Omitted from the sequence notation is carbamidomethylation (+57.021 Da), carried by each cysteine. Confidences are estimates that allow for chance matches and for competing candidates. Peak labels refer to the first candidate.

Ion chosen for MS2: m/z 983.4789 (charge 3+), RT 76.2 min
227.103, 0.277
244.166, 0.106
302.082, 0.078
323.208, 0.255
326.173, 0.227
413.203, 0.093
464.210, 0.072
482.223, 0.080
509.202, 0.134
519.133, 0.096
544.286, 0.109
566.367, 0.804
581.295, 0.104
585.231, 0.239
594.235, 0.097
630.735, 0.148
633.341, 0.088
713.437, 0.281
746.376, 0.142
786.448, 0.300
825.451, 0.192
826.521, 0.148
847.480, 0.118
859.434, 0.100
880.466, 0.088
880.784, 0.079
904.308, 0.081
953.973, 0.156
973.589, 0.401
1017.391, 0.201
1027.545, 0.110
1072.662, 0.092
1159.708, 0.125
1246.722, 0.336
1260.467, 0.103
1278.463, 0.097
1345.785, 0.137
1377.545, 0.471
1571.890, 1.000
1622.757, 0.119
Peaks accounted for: y2 = 244.166, y5 = 566.367, y6 = 713.437, y7 = 826.521, y8 = 973.589, y9 = 1072.662, y11 = 1246.722, y12 = 1345.785, y14 = 1571.890, y14++ = 786.448, b2 = 302.082, b4 = 519.133, b7 = 904.308, b8 = 1017.391, b8++ = 509.202, b10 = 1278.463, b11 = 1377.545, b10-H2O = 1260.467, b10-H2O++ = 630.735, internal-PE = 227.103, internal-PPK = 323.208, internal-VPE = 326.173, internal-PEVS = 413.203
Rank 1: (+26.02)-DCGCKPCICTVPEVSSVFIFPPKPK
Conf.: high
Modified residues: an acetaldehyde adduct on the N-terminus
Theoretical neutral mass: 2947.4105 Da
Precursor error: +1.5 ppm
Matched intensity: 74%
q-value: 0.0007
Observed mass: 2947.415 Da

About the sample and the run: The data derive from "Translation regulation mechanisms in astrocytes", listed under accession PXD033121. Sampled organism(s): Mus musculus. The peptides come from proteins digested with trypsin. Spectra were acquired by HCD fragmentation; the instrument was Q Exactive HF.